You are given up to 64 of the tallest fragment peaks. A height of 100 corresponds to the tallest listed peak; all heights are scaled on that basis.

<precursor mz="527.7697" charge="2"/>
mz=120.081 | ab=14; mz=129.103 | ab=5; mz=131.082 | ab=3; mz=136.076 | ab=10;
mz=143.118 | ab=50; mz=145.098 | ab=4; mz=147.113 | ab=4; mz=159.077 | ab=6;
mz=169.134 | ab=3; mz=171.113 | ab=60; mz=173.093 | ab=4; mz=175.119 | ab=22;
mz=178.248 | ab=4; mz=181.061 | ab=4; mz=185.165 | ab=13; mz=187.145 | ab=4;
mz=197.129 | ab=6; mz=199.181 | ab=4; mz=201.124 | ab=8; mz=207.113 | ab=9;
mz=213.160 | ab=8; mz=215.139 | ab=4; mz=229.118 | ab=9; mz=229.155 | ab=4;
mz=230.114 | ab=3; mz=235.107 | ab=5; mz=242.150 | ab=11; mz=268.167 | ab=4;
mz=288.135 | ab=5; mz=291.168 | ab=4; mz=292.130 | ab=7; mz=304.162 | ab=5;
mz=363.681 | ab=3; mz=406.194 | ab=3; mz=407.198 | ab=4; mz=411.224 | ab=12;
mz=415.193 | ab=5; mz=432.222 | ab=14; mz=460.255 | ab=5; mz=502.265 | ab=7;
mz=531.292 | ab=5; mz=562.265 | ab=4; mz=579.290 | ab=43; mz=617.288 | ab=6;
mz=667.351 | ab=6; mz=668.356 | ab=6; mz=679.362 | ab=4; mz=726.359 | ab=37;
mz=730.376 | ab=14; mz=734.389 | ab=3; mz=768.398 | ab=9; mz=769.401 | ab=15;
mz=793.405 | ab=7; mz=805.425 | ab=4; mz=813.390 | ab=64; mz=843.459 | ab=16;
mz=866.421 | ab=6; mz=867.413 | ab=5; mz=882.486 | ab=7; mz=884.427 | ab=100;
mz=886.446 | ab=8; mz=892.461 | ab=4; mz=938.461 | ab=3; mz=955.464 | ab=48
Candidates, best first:
1. VAASFFQER | confident, 99%
Precursor mass error: +0.5 ppm
Share of listed intensity explained: 66%
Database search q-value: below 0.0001
Measured neutral mass: 1053.525 Da
Stretches of unproven order: none
Assigned peaks:
| m/z | ion |
|---|---|
| 884.427 | y7 |
| 813.390 | y6 |
| 171.113 | b2 |
| 143.118 | a2 |
| 955.464 | y8 |
| 579.290 | y4 |
| 726.359 | y5 |
| 175.119 | y1 |
| 432.222 | y3 |
| 120.081 | Imm-F |
| 242.150 | b3 |
| 207.113 | SF-CO internal |
| 866.421 | y7-H2O |
| 159.077 | AS internal |
| 415.193 | y3-NH3 |
| 304.162 | y2 |
| 235.107 | SF internal |
| 407.198 | y6^2 |
| 562.265 | y4-NH3 |
| 131.082 | AS-CO internal |
| 230.114 | AAS internal |
| 363.681 | y5^2 |

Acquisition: The material is from Moorella thermoacetica ATCC 39073. The sample was digested using trypsin. Fragmentation was carried out by HCD, with Orbitrap Fusion Lumos as the instrument.